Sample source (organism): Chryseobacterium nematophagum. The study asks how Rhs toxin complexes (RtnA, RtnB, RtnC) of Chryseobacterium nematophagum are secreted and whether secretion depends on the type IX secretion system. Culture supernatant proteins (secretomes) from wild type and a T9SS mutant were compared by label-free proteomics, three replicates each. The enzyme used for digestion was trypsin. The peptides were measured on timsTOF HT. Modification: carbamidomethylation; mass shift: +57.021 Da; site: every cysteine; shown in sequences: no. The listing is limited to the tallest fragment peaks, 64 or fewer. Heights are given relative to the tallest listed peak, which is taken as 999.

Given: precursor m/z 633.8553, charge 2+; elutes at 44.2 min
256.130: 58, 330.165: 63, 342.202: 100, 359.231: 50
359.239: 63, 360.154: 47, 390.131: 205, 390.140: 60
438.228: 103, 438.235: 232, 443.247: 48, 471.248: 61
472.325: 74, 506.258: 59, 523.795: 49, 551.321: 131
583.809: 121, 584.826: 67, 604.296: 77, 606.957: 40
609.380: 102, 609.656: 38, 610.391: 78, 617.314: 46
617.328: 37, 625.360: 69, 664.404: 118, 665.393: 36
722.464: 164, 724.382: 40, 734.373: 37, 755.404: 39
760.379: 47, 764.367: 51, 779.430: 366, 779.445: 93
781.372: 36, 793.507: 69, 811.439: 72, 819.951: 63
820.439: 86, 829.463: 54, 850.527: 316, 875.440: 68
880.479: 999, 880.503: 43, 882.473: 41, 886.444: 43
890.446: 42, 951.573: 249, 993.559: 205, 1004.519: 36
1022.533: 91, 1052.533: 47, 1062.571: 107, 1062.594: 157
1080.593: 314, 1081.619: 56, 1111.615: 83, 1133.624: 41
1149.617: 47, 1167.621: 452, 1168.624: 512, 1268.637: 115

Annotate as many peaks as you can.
{"438.24": "y3", "551.32": "y4", "664.40": "y5", "779.43": "y6", "880.48": "y7", "993.56": "y8", "1080.59": "y9", "1167.62": "y10", "829.46": "b8", "1062.59": "y9-H2O", "1149.62": "y10-H2O", "256.13": "b3-H2O", "330.17": "int ITD", "342.20": "int DLI", "443.25": "int ITDL", "1168.62": "y10 isotope"}

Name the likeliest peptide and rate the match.
VSSITDLIYQK
Probability: 99%
Other possibilities: none

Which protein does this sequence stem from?
DUF1599 domain-containing protein (D1632_13850, A0A3M7L7F8), residues 128 to 138.

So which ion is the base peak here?
At m/z 880.479 the ion is y7, which denotes the last 7 residues (TDLIYQK), charge 1+.

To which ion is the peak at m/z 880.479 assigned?
The ion observed at m/z 880.479 is y7. It represents the last 7 residues (TDLIYQK), charge 1+.